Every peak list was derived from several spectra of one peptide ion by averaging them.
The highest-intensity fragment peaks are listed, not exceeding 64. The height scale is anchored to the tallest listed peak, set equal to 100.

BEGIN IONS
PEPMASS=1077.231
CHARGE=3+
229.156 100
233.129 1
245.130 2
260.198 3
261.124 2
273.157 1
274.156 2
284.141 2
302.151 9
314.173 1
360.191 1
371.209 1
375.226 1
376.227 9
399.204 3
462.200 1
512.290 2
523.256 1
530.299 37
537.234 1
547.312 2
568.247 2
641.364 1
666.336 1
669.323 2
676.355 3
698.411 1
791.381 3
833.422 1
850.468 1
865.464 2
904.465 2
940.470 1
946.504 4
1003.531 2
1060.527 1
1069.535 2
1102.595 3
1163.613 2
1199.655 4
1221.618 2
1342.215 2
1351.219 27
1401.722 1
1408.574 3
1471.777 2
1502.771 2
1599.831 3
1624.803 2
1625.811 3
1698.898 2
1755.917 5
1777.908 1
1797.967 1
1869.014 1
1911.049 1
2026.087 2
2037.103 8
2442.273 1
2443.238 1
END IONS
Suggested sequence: PGM(ox)VKAAYSSGKPAIGVGAGNTPVVIDETADIK (0.99)
Calculated monoisotopic mass: 3228.6700 Da
Share of listed intensity explained: 26%
Protein match: Bifunctional aldehyde-alcohol dehydrogenase AdhE (adhE, P0A9Q7)
Position in protein: 196-228
Order not fixed by the main ion series: P1-K5, A6-K12, P13-A14, G18-A19, G20-T22, T29-A30, I32-K33
Matched peaks:
- 260.198: y2
- 273.157: internal SGK
- 274.156: y5 2+
- 360.191: internal SSGK
- 375.226: y3
- 547.312: y5
- 676.355: y6
- 791.381: y7
- 904.465: y8
- 1003.531: y9
- 1102.595: y10
- 1163.613: b25 2+
- 1199.655: y11
- 1351.219: y28 2+
- 1471.777: y14
- 1599.831: y16
- 1698.898: y17
- 1755.917: y18
- 1869.014: y19
- 2037.103: y21

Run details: Material from Escherichia coli was analysed. Acquired with HCD fragmentation.